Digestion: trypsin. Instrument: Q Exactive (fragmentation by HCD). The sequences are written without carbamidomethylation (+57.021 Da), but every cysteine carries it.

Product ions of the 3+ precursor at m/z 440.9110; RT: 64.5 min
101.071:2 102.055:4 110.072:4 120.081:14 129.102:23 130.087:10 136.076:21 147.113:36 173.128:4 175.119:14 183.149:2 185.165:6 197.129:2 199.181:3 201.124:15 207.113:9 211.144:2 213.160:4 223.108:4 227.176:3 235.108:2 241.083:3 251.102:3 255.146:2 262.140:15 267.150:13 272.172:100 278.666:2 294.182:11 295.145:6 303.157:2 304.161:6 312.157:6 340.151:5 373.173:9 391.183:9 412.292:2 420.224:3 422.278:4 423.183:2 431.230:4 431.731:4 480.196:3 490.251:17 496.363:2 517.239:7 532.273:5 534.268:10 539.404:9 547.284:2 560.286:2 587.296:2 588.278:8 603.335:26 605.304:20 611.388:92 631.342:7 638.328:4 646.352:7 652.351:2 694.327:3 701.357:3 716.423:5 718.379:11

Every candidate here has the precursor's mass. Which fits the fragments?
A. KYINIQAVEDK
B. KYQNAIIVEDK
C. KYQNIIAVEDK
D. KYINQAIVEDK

The answer is B. Matched b and y ions by option: 4 for A, 10 for B, 6 for C and 6 for D.

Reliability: firm
Fragment assignments: 101.071 imm(Q) | 102.055 imm(E) | 129.102 y1-H2O | 130.087 y1-NH3 | 136.076 imm(Y) | 147.113 y1 | 262.140 y2 | 303.157 b5^2 | 373.173 y3-H2O | 391.183 y3 | 420.224 b3 | 490.251 y4 | 517.239 b4-NH3 | 534.268 b4 | 587.296 b5-H2O | 588.278 b5-NH3 | 603.335 y5 | 605.304 b5 | 701.357 b6-NH3 | 716.423 y6